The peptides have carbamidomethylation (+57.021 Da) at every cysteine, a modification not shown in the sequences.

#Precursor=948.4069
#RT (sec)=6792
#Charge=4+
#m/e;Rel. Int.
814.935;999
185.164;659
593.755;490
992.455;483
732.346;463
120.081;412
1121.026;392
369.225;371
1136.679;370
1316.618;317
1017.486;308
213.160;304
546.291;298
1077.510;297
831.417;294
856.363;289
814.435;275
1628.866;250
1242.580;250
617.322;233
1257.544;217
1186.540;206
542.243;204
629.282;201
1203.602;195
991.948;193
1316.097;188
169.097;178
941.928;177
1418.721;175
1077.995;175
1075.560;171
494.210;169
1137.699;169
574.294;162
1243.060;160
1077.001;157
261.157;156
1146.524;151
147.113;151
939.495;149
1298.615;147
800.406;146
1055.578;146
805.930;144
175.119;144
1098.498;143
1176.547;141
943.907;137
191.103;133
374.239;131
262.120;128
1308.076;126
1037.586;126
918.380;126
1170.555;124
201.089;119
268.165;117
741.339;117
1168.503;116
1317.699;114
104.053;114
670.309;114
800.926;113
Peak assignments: 147.113 y1; 261.157 y2; 374.239 y3; 546.291 y5; 617.322 y6; 732.346 y7; 831.417 y8; 1017.486 y10; 1146.524 y11; 542.243 b5; 670.309 b6; 741.339 b7; 856.363 b8; 1257.544 b12; 629.282 y12-H2O^2; 1168.503 b11-H2O; 943.907 precursor-H2O^4; 104.053 imm(M)
Possible identities:
- SPEDIQADMQAAAEGSVNAAAEEDDEEGEVDAGDLNK (0.90)
Mods: none; Chemical formula: C151H236N42O70S; Calculated mass: 3789.5919 Da; Error: +1.7 ppm; Share of listed intensity explained: 26%; Cleavages seen: 14 of 36; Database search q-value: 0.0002; Stretches of unproven order: S1-I5, M9-A12, A13-E26, G28-E29, G33-D34

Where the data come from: Protease used: trypsin. Dissociation method: HCD.